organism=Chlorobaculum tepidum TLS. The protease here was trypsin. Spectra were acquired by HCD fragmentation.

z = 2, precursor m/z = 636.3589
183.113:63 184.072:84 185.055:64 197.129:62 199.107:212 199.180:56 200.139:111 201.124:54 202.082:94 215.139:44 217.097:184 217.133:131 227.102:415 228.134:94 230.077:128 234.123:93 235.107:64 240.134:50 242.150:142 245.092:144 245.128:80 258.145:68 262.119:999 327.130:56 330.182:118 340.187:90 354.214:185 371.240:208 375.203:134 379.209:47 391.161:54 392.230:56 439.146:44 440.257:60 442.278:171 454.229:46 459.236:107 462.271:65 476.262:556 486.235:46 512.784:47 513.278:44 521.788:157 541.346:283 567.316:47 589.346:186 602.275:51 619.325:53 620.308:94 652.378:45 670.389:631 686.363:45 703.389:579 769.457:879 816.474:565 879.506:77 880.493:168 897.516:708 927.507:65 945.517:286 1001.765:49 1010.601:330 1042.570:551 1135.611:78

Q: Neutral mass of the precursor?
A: 1270.703 Da, which is the difference m/z − 1.00728 multiplied by 2.

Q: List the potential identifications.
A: FNIQVEVAPVR
Certainty: confident, 99%

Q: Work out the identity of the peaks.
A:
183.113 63 none
184.072 84 none
185.055 64 none
197.129 62 internal-PV
199.107 212 none
199.180 56 none
200.139 111 internal-NI-CO
201.124 54 none
202.082 94 none
215.139 44 none
217.097 184 none
217.133 131 none
227.102 415 none
228.134 94 internal-NI
230.077 128 none
234.123 93 a2
235.107 64 none
240.134 50 none
242.150 142 internal-IQ
245.092 144 b2-NH3
245.128 80 none
258.145 68 none
262.119 999 b2
327.130 56 none
330.182 118 none
340.187 90 none
354.214 185 y3-NH3
371.240 208 y3
375.203 134 b3
379.209 47 none
391.161 54 none
392.230 56 none
439.146 44 none
440.257 60 y8-H2O^2
442.278 171 y4
454.229 46 none
459.236 107 none
462.271 65 none
476.262 556 none
486.235 46 b4-NH3
512.784 47 none
513.278 44 none
521.788 157 none
541.346 283 y5
567.316 47 none
589.346 186 none
602.275 51 none
619.325 53 none
620.308 94 none
652.378 45 y6-H2O
670.389 631 y6
686.363 45 none
703.389 579 none
769.457 879 y7
816.474 565 none
879.506 77 y8-H2O
880.493 168 y8-NH3
897.516 708 y8
927.507 65 none
945.517 286 none
1001.765 49 none
1010.601 330 y9
1042.570 551 none
1135.611 78 none
Probable second peptide in the scan: NDPEINLPGFR [z=2] - 230.08 = b2 | 327.13 = b3 | 379.21 = y3 | 476.26 = y4 | 589.35 = y5 | 703.39 = y6 | 816.47 = y7 | 945.52 = y8 | 1042.57 = y9